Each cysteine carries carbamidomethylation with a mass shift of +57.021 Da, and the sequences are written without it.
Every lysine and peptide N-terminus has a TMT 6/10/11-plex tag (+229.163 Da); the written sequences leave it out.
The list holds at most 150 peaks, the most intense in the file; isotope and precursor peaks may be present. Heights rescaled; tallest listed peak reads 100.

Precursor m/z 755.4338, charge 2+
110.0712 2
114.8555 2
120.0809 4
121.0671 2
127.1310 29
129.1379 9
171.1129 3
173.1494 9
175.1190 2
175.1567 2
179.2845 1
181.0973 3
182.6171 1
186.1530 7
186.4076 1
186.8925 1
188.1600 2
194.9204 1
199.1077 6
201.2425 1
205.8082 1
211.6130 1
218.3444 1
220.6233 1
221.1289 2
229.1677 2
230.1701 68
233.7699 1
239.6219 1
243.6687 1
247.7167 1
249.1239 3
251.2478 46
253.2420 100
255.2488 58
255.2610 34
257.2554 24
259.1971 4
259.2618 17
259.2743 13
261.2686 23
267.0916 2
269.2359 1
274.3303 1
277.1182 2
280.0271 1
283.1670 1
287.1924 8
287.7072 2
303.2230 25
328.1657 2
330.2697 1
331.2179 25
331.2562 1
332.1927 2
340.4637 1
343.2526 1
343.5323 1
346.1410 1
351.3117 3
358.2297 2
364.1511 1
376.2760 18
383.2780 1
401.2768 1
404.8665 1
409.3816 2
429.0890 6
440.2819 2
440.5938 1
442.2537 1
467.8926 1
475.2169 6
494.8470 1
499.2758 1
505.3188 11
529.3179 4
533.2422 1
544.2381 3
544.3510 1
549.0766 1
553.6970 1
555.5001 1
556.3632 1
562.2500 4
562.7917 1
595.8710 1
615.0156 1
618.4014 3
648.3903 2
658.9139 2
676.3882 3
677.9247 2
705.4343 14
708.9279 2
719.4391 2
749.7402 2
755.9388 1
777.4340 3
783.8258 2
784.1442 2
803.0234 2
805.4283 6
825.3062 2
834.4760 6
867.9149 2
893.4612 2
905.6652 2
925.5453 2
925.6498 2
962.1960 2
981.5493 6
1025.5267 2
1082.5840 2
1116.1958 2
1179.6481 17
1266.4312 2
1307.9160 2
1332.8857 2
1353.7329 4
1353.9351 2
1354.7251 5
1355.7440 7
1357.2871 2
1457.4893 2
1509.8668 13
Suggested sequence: TPTFESIEK
Confidence: 0.99
Elemental formula: C63[13C]8H114N12[15N]2O21 | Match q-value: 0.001 | Specificity: one end was not made by the enzyme
Peak assignments:
120.0809  imm. F
127.1310  reporter
129.1379  reporter
230.1701  whole tag
303.2230  a1
331.2179  b1
346.1410  internal FES-H2O
364.1511  internal FES
376.2760  y1
475.2169  internal PTFE
505.3188  y2
529.3179  b3
562.2500  internal PTFES
618.4014  y3
648.3903  a4
676.3882  b4
705.4343  y4
777.4340  a5
805.4283  b5
834.4760  y5
981.5493  y6
1082.5840  y7
1179.6481  y8

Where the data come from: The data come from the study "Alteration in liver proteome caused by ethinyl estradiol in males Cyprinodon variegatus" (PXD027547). Taxon: Cyprinodon variegatus. The sample: run type: fraction series; material: liver; sex: male; TMT mix: 5 ethinyl estradiol 100 ng/L pools and 5 solvent control (DMSO) pools; time: 7 days exposure. Digestion protease: trypsin. Mass spectrometer: LTQ Orbitrap Elite.